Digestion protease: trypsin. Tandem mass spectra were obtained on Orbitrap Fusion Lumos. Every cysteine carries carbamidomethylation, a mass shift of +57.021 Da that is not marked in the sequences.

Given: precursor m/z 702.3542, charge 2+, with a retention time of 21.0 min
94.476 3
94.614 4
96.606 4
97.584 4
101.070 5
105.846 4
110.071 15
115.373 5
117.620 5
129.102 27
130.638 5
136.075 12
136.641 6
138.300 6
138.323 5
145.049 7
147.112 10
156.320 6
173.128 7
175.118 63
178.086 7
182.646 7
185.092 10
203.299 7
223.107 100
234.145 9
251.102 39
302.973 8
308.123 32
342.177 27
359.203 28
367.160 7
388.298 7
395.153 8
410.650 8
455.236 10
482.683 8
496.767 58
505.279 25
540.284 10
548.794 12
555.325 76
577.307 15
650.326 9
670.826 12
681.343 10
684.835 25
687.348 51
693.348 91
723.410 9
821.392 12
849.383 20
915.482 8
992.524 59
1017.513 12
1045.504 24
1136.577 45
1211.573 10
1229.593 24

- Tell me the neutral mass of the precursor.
  Result 1402.694 Da; calc: (m/z − 1.00728) × 2.

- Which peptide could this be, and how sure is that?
  SYGSPSNRPVPSR
Assignment confidence: high

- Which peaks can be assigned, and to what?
  136.075	imm(Y)
175.118	y1
185.092	internal-SP
223.107	a2
251.102	b2
308.123	b3
342.177	y3-NH3
359.203	y3
367.160	a4
395.153	b4
455.236	internal-PSNR
496.767	y9-NH3++
505.279	y9++
540.284	y10-NH3++
548.794	y10++
555.325	y5
577.307	y11++
650.326	y12-NH3++
693.348	prec-H2O++
821.392	a8
849.383	b8
992.524	y9-NH3
1017.513	a10
1045.504	b10
1136.577	y11-NH3
1211.573	b12-H2O
1229.593	b12

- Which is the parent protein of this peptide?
  DUF3300 domain-containing protein (CTM62_01860, A0A2D3L553), residues 245 to 257 (other genes whose proteins hold it: 11).

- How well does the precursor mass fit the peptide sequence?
  The theoretical m/z is 702.3549, which gives an error of -1.1 ppm.

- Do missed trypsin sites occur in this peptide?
  The peptide contains none.

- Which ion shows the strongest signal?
  Peak m/z 223.107 -> a2: the first 2 residues (SY), charge 1+, minus CO.